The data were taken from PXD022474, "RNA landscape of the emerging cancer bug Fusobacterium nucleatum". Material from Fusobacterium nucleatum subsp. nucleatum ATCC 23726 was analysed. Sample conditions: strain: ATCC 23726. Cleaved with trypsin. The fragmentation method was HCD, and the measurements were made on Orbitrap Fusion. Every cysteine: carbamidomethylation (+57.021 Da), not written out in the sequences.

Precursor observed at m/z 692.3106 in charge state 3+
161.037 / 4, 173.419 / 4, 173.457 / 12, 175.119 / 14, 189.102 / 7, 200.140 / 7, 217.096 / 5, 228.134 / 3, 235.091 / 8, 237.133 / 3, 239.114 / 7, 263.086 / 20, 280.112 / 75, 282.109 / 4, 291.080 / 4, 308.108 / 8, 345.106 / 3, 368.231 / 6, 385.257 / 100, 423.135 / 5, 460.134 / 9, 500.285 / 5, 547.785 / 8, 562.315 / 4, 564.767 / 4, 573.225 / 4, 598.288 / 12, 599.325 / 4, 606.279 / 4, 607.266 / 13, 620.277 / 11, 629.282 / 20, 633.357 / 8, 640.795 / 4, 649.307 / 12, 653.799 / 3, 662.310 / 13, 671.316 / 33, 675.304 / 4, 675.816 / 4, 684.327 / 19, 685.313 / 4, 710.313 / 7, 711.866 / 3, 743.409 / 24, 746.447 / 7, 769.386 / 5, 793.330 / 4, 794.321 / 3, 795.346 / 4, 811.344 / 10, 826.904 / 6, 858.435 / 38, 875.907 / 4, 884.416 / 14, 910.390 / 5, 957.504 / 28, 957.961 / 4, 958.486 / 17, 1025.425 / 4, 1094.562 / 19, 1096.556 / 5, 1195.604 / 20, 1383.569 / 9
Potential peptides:
  CFDDDNITHVDGSVDPLR: 99%
PTMs: only the fixed ones
Elemental formula: C86H131N25O33S
Calculated mass: 2073.9062 Da
Cleavages seen: 12 of 17
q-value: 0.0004
Observed mass: 2073.910 Da
Order not shown by the fragments: C1-F2, N6-I7, G12-V14, P16-L17
Marked peaks:
- 175.119: y1
- 385.257: y3
- 500.285: y4
- 743.409: y7
- 858.435: y8
- 957.504: y9
- 1094.562: y10
- 547.785: y10²⁺
- 1195.604: y11
- 711.866: y13²⁺
- 769.386: y14²⁺
- 826.904: y15²⁺
- 884.416: y16²⁺
- 308.108: b2
- 423.135: b3
- 368.231: y3-NH3
- 875.907: y16-NH3²⁺
- 280.112: a2
- 200.140: internal NI-CO
- 228.134: internal NI
- 239.114: internal TH
- 345.106: internal DDN
- 460.134: internal DDDN